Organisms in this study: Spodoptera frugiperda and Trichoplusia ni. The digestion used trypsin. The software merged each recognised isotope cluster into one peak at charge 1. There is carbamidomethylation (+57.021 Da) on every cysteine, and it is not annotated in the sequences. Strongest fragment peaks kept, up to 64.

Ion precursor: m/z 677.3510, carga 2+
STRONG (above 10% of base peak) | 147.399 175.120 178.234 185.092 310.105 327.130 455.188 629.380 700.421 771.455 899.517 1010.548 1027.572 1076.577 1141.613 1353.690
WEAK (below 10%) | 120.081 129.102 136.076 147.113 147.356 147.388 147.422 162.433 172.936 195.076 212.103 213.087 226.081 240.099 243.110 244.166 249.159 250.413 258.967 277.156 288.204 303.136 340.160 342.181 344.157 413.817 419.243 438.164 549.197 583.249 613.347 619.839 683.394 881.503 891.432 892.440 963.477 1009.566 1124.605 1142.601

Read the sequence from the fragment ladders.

Precursor at m/z 677.3510 and 2+, hence neutral mass 1352.687 Da.

Series: y; read from: C-terminus; start: water plus a proton (19.018):
y1 175.120: +156.102 = R
y2 288.204: +113.084 = L/I
y3 419.243: +131.039 = M
y5 629.380: +210.137 = a gap that could be L/I + P
y6 700.421: +71.041 = A
y7 771.455: +71.034 = A
y8 899.517: +128.062 = Q
y9 1027.572: +128.055 = Q
y10 1141.613: +114.041 = N
From the last y ion to the intact peptide (MH+): 212.08 = a gap that could be D + P

b fragments, read from the N-terminus, starting with one proton (1.007):
b2 213.087: +212.080 = a gap that could be D + P
b3 327.130: +114.043 = N
b4 455.188: +128.058 = Q
b5 583.249: +128.061 = Q

Combined: <gap 212.080>NQQAA<gap 210.137>MLR. These steps give only the mass of each gap. Mass does not tell L from I, so L stands for either.

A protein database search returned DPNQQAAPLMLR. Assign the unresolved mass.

- DP: calculated 212.080, observed 212.080
- PL: calculated 210.137, observed 210.137
Total: 1352.687 Da calculated, 1352.687 Da from the precursor.

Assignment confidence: 0.99
Identified fragments: 175.12 y(1); 185.09 a(2); 195.08 b(2)-H2O; 212.10 int PN; 213.09 b(2); 243.11 int NQ; 288.20 y(2); 310.11 b(3)-NH3; 327.13 b(3); 340.16 int PNQ; 419.24 y(3); 438.16 b(4)-NH3; 455.19 b(4); 583.25 b(5); 619.84 y(11)++; 629.38 y(5); 683.39 y(6)-NH3; 700.42 y(6); 771.46 y(7); 899.52 y(8); 1010.55 y(9)-NH3; 1027.57 y(9); 1141.61 y(10); 1353.69 precursor